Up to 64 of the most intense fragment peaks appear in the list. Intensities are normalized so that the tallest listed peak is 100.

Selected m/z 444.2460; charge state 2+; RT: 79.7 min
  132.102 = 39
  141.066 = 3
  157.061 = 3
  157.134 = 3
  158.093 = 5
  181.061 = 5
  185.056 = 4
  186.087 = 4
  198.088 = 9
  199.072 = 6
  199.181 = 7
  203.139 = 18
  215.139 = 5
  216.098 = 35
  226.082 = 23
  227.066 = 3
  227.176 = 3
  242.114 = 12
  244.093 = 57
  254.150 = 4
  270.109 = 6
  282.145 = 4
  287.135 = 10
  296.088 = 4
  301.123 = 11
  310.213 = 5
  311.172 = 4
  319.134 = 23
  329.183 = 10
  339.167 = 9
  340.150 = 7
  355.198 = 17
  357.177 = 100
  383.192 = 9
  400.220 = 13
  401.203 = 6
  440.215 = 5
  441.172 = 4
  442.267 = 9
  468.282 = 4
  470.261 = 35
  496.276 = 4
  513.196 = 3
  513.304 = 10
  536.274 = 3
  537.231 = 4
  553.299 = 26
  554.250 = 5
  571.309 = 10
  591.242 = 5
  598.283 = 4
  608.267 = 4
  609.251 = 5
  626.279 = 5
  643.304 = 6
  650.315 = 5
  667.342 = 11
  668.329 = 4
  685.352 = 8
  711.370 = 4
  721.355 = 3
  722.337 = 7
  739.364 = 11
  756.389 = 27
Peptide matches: {"NELITNAL": 0.99}
Formula: C38H66N10O14
Precursor mass error: +1.6 ppm
Matched intensity: 71%
Backbone bonds with an ion: 6 of 7
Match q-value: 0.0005
Source protein: Squalene synthase (FDFT1, P37268)
Protein's organism: Homo sapiens
Neutral mass: 886.477 Da
Order not shown by the fragments: N1-E2
Explained peaks:
132.102,y1
158.093,int(NA-CO)
186.087,int(NA)
199.181,int(LI-CO)
203.139,y2
215.139,int(IT)
216.098,a2
226.082,b2-H2O
227.066,b2-NH3
227.176,int(LI)
244.093,b2
287.135,int(TNA)
329.183,a3
339.167,b3-H2O
340.150,b3-NH3
357.177,b3
400.220,y4-H2O
401.203,y4-NH3
442.267,a4
470.261,b4
513.304,y5-H2O
553.299,b5-H2O
571.309,b5
667.342,b6-H2O
668.329,b6-NH3
685.352,b6
739.364,b7-NH3
756.389,b7

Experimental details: Organism of origin: Homo sapiens. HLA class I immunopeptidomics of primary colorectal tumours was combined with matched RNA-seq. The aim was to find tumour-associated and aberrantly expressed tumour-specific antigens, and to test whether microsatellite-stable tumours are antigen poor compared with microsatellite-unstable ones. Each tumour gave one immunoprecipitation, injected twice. Sample conditions: material: primary tumor tissue (large intestine); clinical group: colorectal adenocarcinoma; extract: HLA class I peptides (W6/32 immunoprecipitation). The analysis was done without digesting the sample with a protease. Analysis was carried out on Orbitrap Ascend.